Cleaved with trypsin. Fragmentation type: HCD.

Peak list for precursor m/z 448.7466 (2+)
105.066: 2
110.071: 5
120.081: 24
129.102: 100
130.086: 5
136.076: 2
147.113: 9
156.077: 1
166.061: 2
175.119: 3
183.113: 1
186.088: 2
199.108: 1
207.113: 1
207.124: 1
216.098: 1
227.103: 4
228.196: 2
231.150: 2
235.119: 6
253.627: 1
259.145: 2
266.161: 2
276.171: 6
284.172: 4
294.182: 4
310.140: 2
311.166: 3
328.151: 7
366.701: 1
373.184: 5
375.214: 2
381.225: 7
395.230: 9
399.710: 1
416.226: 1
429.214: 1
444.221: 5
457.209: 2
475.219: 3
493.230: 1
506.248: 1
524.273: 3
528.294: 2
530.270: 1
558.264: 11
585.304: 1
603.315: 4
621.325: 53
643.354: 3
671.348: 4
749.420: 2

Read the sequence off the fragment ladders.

Converting the precursor at m/z 448.7466 (2+) to neutral mass gives 895.479 Da.

y series, reading in from the C-terminus, initial value water plus a proton (19.018):
y1 147.113: +128.095 = K
y2 294.182: +147.069 = F
y3 395.230: +101.048 = T
y4 524.273: +129.043 = E
y5 621.325: +97.052 = P
y6 749.420: +128.095 = K
Subtracting the last y ion from MH+: 147.07 = F

Here is the b series, read from the N-terminus and starting from a proton (1.007):
b2 276.171: +275.164 = a gap that may be F + K (this step gives no order)
b 603.315: +327.144 = a gap that this step does not resolve
MH+ less water exceeds the last b ion by 275.16, corresponding to a gap that may be F + K (this step gives no order)

Result: FKPETFK, 895.480 Da (calculated).

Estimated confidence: 0.99
Assignments: y1+ (147.113), y2+ (294.182), y3+ (395.230), y4+ (524.273), y5+ (621.325), y5++ (311.166), y6+ (749.420), y6++ (375.214), b2+ (276.171), b5+ (603.315), y1-H2O+ (129.102), y1-NH3+ (130.086), y6-NH3++ (366.701), b2-NH3+ (259.145), b5-H2O+ (585.304), internal PET-H2O (310.140), internal PET (328.151), internal PETF (475.219), immonium F (120.081)